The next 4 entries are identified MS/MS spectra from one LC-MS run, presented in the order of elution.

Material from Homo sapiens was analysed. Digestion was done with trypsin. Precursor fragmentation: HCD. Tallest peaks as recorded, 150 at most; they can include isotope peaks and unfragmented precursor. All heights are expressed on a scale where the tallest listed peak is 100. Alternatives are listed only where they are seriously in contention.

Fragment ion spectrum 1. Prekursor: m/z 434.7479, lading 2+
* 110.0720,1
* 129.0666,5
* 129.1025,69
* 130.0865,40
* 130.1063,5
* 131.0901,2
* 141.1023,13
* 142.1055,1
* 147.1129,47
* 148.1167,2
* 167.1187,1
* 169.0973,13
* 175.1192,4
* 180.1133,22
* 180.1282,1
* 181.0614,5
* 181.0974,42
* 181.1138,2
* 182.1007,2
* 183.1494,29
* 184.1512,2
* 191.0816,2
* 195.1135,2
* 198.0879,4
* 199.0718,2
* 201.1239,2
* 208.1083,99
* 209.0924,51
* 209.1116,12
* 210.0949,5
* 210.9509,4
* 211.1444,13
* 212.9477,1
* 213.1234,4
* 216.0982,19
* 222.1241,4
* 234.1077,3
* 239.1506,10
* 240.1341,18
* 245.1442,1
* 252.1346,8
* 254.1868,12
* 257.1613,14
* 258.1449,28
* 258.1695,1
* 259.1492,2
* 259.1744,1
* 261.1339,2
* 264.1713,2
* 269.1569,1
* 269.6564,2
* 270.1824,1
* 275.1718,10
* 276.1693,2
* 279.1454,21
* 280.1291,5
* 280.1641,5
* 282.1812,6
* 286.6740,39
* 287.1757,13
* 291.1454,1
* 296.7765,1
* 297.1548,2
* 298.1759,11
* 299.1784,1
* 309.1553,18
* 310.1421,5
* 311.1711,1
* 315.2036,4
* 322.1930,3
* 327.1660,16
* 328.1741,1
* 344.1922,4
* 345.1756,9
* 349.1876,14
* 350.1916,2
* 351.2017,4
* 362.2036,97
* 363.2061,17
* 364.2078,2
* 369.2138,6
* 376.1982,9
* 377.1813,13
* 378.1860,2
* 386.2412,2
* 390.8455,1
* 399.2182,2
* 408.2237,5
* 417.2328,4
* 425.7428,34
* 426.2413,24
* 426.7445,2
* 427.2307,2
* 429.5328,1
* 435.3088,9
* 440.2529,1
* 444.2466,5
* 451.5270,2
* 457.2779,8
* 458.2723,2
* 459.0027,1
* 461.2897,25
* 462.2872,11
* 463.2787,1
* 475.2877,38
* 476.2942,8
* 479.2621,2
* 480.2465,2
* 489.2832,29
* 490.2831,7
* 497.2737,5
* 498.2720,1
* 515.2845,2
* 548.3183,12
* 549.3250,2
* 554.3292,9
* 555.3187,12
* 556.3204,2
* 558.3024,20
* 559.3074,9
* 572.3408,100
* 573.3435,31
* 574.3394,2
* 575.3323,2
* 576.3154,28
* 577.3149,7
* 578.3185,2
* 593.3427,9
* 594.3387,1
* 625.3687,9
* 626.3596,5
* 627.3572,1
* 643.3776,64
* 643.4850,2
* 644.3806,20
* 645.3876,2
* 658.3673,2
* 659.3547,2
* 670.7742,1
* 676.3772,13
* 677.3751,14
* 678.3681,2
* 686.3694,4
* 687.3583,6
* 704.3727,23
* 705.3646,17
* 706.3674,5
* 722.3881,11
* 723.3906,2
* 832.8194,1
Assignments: 572.3408 is y5+, 208.1083 is b2-H2O+, 362.2036 is y3+, 129.1025 is y1-H2O+, 643.3776 is y6+, 209.0924 is b2-NH3+, 147.1129 is y1+, 130.0865 is y1-NH3+, 286.6740 is y5++, 475.2877 is y4+, 425.7428 is parent-H2O++, 573.3435 is y5+ M+1, 183.1494 is internal-PL-CO, 489.2832 is b5-H2O+, 258.1449 is y2-NH3+, 576.3154 is b6-H2O+, 426.2413 is parent-H2O++ M+1, 704.3727 is b7-H2O+, 279.1454 is b3-H2O+, 644.3806 is y6+ M+1, 216.0982 is internal-SQ, 363.2061 is y3+ M+1, 257.1613 is y2-H2O+, 287.1757 is y5++ M+1, 169.0973 is internal-PA, 211.1444 is internal-PL, 141.1023 is internal-PA-CO, 377.1813 is b4-NH3+, 209.1116 is b2-H2O+ M+1, 555.3187 is y5-NH3+, 722.3881 is b7+, 298.1759 is internal-PLS, 275.1718 is y2+, 345.1756 is y3-NH3+, 625.3687 is y6-H2O+, 554.3292 is y5-H2O+, 376.1982 is b4-H2O+, 457.2779 is y4-H2O+, 476.2942 is y4+ M+1, 490.2831 is b5-H2O+ M+1, 577.3149 is b6-H2O+ M+1, 369.2138 is internal-APLS, 282.1812 is internal-APL, 210.0949 is b2-NH3+ M+1, 130.1063 is y1-H2O+ M+1, 280.1641 is internal-PLS-H2O, 280.1291 is b3-NH3+, 344.1922 is y3-H2O+, 198.0879 is internal-SQ-H2O, 322.1930 is y6++, 426.7445 is parent-H2O++ M+2, 259.1492 is y2-NH3+ M+1, 131.0901 is y1-NH3+ M+1, 645.3876 is y6+ M+2, 378.1860 is b4-NH3+ M+1, 723.3906 is b7+ M+1, 148.1167 is y1+ M+1, 578.3185 is b6-H2O+ M+2, 556.3204 is y5-NH3+ M+1, 297.1548 is b3+, 201.1239 is internal-LS, 184.1512 is internal-PL-CO M+1, 364.2078 is y3+ M+2, 299.1784 is internal-PLS M+1, 142.1055 is internal-PA-CO M+1
Likeliest peptide: QPAPLSQK - 99%
Chemical formula: C38H65N11O12
Matched intensity: 73%
Taxon: Homo sapiens
Stretches of unproven order: Q1-P2

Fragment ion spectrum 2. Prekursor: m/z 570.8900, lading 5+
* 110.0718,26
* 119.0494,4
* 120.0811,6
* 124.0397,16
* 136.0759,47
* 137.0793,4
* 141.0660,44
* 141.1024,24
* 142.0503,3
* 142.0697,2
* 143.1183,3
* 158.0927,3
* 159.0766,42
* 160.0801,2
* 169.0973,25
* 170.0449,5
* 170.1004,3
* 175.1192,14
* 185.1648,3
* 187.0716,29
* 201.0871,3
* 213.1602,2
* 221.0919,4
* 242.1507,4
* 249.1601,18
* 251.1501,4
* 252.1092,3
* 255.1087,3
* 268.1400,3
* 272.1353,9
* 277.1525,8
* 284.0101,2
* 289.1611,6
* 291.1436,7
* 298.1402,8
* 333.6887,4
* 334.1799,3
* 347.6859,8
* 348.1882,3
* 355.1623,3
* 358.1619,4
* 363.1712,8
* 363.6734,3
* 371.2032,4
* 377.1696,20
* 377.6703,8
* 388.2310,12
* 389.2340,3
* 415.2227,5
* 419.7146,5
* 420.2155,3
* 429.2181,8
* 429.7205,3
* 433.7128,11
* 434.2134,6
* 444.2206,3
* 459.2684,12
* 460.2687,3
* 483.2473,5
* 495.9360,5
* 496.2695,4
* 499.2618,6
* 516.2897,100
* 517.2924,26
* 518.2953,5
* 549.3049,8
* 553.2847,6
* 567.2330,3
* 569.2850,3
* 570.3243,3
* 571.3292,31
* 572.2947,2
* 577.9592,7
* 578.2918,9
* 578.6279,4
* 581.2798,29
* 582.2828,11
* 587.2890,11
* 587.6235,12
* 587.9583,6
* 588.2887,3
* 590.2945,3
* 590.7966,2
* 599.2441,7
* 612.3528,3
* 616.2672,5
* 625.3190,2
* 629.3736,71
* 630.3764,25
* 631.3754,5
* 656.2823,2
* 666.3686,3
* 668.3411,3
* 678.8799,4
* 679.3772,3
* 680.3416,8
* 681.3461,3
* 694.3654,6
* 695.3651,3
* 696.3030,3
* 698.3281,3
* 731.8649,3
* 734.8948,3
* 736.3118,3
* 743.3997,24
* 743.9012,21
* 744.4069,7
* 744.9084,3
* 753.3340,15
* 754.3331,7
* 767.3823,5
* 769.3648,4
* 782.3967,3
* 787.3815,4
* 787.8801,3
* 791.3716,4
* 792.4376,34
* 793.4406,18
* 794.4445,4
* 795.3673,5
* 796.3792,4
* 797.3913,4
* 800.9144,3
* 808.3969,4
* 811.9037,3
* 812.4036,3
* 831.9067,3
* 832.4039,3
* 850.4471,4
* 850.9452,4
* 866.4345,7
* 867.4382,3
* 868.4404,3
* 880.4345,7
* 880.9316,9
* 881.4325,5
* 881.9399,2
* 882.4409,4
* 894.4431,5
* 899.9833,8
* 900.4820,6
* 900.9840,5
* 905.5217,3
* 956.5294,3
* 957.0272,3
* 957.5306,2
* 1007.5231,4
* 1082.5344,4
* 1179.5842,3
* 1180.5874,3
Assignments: 516.2897 is y5+, 629.3736 is y6+, 136.0759 is imm(Y), 159.0766 is a2+, 792.4376 is y7+, 187.0716 is b2+, 517.2924 is y5+ M+1, 110.0718 is imm(H), 169.0973 is internal-PA, 630.3764 is y6+ M+1, 743.3997 is y13++, 141.1024 is internal-PA-CO, 743.9012 is y13++ M+1, 249.1601 is internal-IY-CO, 793.4406 is y7+ M+1, 175.1192 is y1+, 388.2310 is y3+, 459.2684 is y4+, 272.1353 is y2-NH3+, 298.1402 is internal-EPA, 277.1525 is internal-IY, 899.9833 is y16++, 744.4069 is y13++ M+2, 900.4820 is y16++ M+1, 120.0811 is imm(F), 499.2618 is y5-NH3+, 289.1611 is y2+, 900.9840 is y16++ M+2, 518.2953 is y5+ M+2, 495.9360 is y13+++, 631.3754 is y6+ M+2, 242.1507 is internal-LGA, 137.0793 is imm(Y) M+1, 794.4445 is y7+ M+2, 371.2032 is y3-NH3+, 850.4471 is y15++, 850.9452 is y15++ M+1, 678.8799 is y12++, 496.2695 is y13+++ M+1, 251.1501 is internal-HL, 612.3528 is y6-NH3+, 185.1648 is internal-LV-CO, 444.2206 is internal-ERTG, 956.5294 is y17++, 679.3772 is y12++ M+1, 744.9084 is y13++ M+3, 905.5217 is y8+, 355.1623 is b4+, 158.0927 is y1-NH3+, 957.0272 is y17++ M+1, 734.8948 is y13-NH3++, 252.1092 is internal-NH, 460.2687 is y4+ M+1, 201.0871 is internal-AE, 389.2340 is y3+ M+1, 170.1004 is internal-PA M+1, 800.9144 is y14++, 957.5306 is y17++ M+2, 213.1602 is internal-LV, 160.0801 is a2+ M+1
Likeliest peptide: GEPAEGFNHLVVDERTGHIYLGAVNR - 99%
Chemical formula: C125H192N38O39
Matched intensity: 58%
Taxon: Homo sapiens
Stretches of unproven order: G1-E2, P3-A4, E5-H9, R15-H18

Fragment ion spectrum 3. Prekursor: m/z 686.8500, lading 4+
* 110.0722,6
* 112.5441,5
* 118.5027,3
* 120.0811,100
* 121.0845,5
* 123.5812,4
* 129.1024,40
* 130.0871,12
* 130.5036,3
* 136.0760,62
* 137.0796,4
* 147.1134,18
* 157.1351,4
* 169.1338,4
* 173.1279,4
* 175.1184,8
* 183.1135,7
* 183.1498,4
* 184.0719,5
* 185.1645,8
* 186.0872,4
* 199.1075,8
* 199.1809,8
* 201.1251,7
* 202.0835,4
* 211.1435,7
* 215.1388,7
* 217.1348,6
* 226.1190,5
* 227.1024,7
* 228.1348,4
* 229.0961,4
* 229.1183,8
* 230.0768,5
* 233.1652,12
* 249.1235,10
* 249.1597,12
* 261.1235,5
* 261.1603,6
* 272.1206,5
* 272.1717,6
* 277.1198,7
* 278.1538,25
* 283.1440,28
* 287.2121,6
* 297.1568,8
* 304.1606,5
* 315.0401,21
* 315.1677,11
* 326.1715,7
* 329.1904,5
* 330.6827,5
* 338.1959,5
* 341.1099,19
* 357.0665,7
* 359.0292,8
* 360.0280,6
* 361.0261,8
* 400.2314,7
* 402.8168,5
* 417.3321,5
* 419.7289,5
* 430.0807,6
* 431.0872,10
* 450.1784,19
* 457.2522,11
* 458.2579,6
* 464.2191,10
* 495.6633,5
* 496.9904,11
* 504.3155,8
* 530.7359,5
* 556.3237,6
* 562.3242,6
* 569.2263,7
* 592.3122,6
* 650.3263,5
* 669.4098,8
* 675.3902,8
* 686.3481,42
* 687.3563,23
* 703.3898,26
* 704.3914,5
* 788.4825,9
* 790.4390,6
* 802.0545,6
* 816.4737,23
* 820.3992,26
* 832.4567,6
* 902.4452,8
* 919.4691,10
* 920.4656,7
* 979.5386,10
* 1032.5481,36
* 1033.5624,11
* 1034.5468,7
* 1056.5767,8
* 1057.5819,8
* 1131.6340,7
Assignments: 120.0811 is imm(F), 136.0760 is imm(Y), 129.1024 is y1-H2O+, 1032.5481 is y9+, 703.3898 is b6+, 820.3992 is y7+, 278.1538 is y2+, 816.4737 is b7+, 147.1134 is y1+, 130.0871 is y1-NH3+, 233.1652 is internal-FL-CO, 457.2522 is b4+, 315.1677 is internal-KGE, 464.2191 is y4+, 979.5386 is b8+, 249.1235 is internal-FE-CO, 919.4691 is y8+, 788.4825 is a7+, 902.4452 is y8-NH3+, 297.1568 is internal-KGE-H2O, 675.3902 is a6+, 400.2314 is b3+, 920.4656 is y8+ M+1, 277.1198 is internal-FE, 458.2579 is b4+ M+1, 556.3237 is b5+, 261.1603 is internal-FL, 592.3122 is y5+, 704.3914 is b6+ M+1, 121.0845 is imm(F) M+1, 228.1348 is internal-AGV, 137.0796 is imm(Y) M+1
Likeliest peptide: RKDGVFLYFEDN(deam)AGVIVNNKGEMK - 90%; else RKDGVFLYFEDNAGVIVNNKGEMK as its M+1 isotope - 10%
Chemical formula: C122H190N32O38S
Matched intensity: 50%
Taxon: Homo sapiens
Stretches of unproven order: R1-D3, F9-V15, G21-E22

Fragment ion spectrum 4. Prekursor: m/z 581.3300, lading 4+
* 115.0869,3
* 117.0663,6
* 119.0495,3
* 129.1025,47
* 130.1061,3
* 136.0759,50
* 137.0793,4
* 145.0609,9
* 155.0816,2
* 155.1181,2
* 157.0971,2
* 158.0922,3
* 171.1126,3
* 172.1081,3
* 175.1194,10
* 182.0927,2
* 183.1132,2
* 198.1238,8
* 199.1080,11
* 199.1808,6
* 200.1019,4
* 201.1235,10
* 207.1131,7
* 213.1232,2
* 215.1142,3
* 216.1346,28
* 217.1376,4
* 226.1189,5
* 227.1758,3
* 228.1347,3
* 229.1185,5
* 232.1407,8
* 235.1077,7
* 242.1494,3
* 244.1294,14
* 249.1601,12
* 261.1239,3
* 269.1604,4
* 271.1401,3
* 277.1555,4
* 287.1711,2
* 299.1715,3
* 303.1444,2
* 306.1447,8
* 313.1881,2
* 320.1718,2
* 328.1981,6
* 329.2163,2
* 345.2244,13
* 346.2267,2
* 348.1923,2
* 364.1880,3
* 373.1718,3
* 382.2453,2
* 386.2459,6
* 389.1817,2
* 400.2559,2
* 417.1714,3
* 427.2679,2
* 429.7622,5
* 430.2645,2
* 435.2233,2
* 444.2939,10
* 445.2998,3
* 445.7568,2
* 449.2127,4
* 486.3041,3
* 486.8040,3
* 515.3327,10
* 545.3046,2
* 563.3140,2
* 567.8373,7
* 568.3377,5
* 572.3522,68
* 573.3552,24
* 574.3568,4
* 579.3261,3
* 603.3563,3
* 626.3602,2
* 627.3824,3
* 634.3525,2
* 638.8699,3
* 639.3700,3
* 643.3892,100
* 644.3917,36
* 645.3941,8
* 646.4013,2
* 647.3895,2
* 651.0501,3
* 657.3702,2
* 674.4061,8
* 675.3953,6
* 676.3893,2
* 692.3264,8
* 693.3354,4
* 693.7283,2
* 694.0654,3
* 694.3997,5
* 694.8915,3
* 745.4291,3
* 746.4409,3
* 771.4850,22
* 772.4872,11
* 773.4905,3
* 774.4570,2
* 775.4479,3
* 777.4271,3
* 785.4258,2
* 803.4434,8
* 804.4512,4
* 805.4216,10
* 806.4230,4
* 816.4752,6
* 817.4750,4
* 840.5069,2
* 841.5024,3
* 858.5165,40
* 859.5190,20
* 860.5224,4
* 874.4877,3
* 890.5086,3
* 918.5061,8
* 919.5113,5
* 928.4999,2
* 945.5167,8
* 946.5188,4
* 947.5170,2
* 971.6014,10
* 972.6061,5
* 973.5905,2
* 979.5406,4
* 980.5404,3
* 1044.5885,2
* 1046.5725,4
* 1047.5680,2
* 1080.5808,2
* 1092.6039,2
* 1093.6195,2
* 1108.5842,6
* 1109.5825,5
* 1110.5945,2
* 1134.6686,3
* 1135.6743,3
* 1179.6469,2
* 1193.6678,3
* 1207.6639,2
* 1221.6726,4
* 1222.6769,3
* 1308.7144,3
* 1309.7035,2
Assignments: 643.3892 is y7+, 572.3522 is y6+, 136.0759 is imm(Y), 129.1025 is internal-GV-CO, 858.5165 is y9+, 644.3917 is y7+ M+1, 216.1346 is a3+, 573.3552 is y6+ M+1, 771.4850 is y8+, 859.5190 is y9+ M+1, 244.1294 is b3+, 345.2244 is y3+, 249.1601 is internal-YL-CO, 772.4872 is y8+ M+1, 201.1235 is internal-LS, 971.6014 is y10+, 444.2939 is y4+, 805.4216 is b7+, 515.3327 is y5+, 175.1194 is y1+, 145.0609 is b2+, 306.1447 is internal-AAY, 645.3941 is y7+ M+2, 232.1407 is y2+, 918.5061 is b8+, 207.1131 is internal-AY-CO, 567.8373 is y11++, 235.1077 is internal-AY, 117.0663 is a2+, 328.1981 is y3-NH3+, 199.1808 is internal-LL-CO, 386.2459 is y8++, 229.1185 is internal-VE, 694.3997 is y19+++ M+2, 972.6061 is y10+ M+1, 226.1189 is b3-H2O+, 568.3377 is y11++ M+1, 919.5113 is b8+ M+1, 429.7622 is y9++, 277.1555 is internal-YL, 860.5224 is y9+ M+2, 449.2127 is internal-EYR, 806.4230 is b7+ M+1, 217.1376 is a3+ M+1, 137.0793 is imm(Y) M+1, 200.1019 is internal-QA, 574.3568 is y6+ M+2, 269.1604 is internal-SKA-H2O, 1046.5725 is b9+, 1135.6743 is y11+ M+1, 228.1347 is internal-GAV, 1134.6686 is y11+, 130.1061 is internal-GV-CO M+1, 486.3041 is y10++, 638.8699 is y13++, 158.0922 is y1-NH3+, 445.2998 is y4+ M+1, 890.5086 is a8+, 299.1715 is internal-AGAV, 364.1880 is internal-YLS, 227.1758 is internal-LL, 215.1142 is y2-NH3+, 603.3563 is y12++, 639.3700 is y13++ M+1, 694.0654 is y19+++ M+1, 172.1081 is internal-QA-CO, 171.1126 is internal-AV, 777.4271 is a7+, 486.8040 is y10++ M+1, 373.1718 is b4+, 242.1494 is internal-LQ, 271.1401 is internal-QAA, 773.4905 is y8+ M+2, 427.2679 is y4-NH3+, 348.1923 is internal-AYL, 646.4013 is y7+ M+3, 840.5069 is y9-H2O+, 320.1718 is internal-YR, 346.2267 is y3+ M+1, 183.1132 is internal-LS-H2O, 400.2559 is internal-LSKA, 329.2163 is internal-LSK, 287.1711 is internal-SKA, 1047.5680 is b9+ M+1, 430.2645 is y9++ M+1, 313.1881 is internal-LQA, 157.0971 is internal-GV, 693.7283 is y19+++, 435.2233 is internal-AYLS, 626.3602 is y7-NH3+
Likeliest peptide: SGVEYRLLQAAYLSKAGAVLGR - 99%
Chemical formula: C104H172N30O30
Matched intensity: 80%
Taxon: Homo sapiens
Stretches of unproven order: S1-G2, Y5-L7